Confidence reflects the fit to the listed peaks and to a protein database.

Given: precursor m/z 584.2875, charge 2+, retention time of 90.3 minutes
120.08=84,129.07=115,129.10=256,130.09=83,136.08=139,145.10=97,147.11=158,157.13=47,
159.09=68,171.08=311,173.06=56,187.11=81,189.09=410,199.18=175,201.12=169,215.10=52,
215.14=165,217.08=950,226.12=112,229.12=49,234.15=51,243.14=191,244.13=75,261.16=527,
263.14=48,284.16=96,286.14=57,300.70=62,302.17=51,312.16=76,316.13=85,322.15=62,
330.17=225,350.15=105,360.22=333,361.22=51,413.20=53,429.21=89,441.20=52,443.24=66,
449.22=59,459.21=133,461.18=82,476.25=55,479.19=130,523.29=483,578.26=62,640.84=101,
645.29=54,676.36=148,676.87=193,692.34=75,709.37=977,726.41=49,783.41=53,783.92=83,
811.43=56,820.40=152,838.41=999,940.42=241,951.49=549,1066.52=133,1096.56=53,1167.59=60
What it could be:
1. TDIEWYVNK - confident, 99%
Modifications: none; Calculated mass: 1166.5608 Da; Explained intensity: 76%; Backbone bonds with an ion: 8 of 8; Source protein: Flavorubredoxin (ABID13_000168, A0A3E2VFB8); Stretches of unproven order: none
Fragment annotation:
- y1-H2O, 129.10
- y1-NH3, 130.09
- imm(Y), 136.08
- y1, 147.11
- imm(W), 159.09
- a2, 189.09
- internal DI-CO, 201.12
- internal IE-CO, 215.14
- b2, 217.08
- internal DI, 229.12
- internal IE, 243.14
- y2-NH3, 244.13
- y2, 261.16
- internal YV, 263.14
- a3, 302.17
- b3-H2O, 312.16
- internal EW, 316.13
- internal WY-CO, 322.15
- b3, 330.17
- internal WY, 350.15
- y3, 360.22
- internal IEW, 429.21
- b4-H2O, 441.20
- internal WYV, 449.22
- b4, 459.21
- internal EWY-H2O, 461.18
- y7 2+, 476.25
- internal EWY, 479.19
- y4, 523.29
- internal EWYV, 578.26
- b5, 645.29
- y5-NH3, 692.34
- y5, 709.37
- y6-H2O, 820.40
- y6, 838.41
- y7, 951.49
- y8, 1066.52

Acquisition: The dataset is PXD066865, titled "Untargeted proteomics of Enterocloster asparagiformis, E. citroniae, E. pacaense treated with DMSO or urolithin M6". Conditions of this sample: material: cell lysate; treatment: vehicle (DMSO); time: 4 h. Enzymatic digestion was performed using trypsin. Which instrument? Orbitrap Fusion.